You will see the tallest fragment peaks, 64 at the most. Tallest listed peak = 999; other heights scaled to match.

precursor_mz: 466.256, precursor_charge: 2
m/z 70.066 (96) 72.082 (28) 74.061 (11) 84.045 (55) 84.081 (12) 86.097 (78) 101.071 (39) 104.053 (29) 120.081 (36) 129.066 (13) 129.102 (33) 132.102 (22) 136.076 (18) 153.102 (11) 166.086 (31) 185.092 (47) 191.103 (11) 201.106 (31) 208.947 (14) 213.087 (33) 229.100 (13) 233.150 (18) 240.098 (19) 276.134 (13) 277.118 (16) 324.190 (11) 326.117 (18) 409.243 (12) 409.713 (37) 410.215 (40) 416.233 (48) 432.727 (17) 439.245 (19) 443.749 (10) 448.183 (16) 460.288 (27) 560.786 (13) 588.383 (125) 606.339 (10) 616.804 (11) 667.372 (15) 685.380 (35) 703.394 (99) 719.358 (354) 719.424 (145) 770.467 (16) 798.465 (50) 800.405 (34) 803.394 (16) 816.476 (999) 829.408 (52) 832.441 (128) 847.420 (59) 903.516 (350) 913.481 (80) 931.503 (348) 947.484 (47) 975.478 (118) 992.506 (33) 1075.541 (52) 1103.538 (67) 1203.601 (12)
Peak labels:
y(1) +I 132.10
y(2) +T 233.15
y(4) +RA 460.29
y(5) +K 588.38
y(6) +M 719.42
y(7) +P 816.48
b(2) +DP 213.09
b(7) 800.41
y(7)-H2O 798.47
b(3)-H2O 326.12
a(2) 185.09
precursor 931.50
int PM-CO 201.11
int PM 229.10
int PMKRAT 685.38
imm. P 70.07
imm. T 74.06
imm. K-NH3 84.08
imm. L/I 86.10
imm. M 104.05
Possible peptides: {"DPMKRATI": "99%"}
Calculated monoisotopic mass: 930.4957 Da | Bonds covered: 6 of 7 | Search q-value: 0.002 | Protein: 5'-AMP-activated protein kinase catalytic subunit alpha-1 (PRKAA1, Q13131) | Position in protein: 263-270 | Species: Homo sapiens | Observed mass: 930.497 Da | Stretches of unproven order: R5-A6

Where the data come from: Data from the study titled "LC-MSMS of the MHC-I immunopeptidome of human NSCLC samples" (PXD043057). The sample is from Homo sapiens. Sample conditions: material: lung tumor tissue; clinical group: non-small cell lung carcinoma; extract: MHC class I immunoprecipitation (W6/32), eluted peptides. Proteolytic digestion was not part of the sample preparation. The experiment used orbitrap as its mass spectrometer.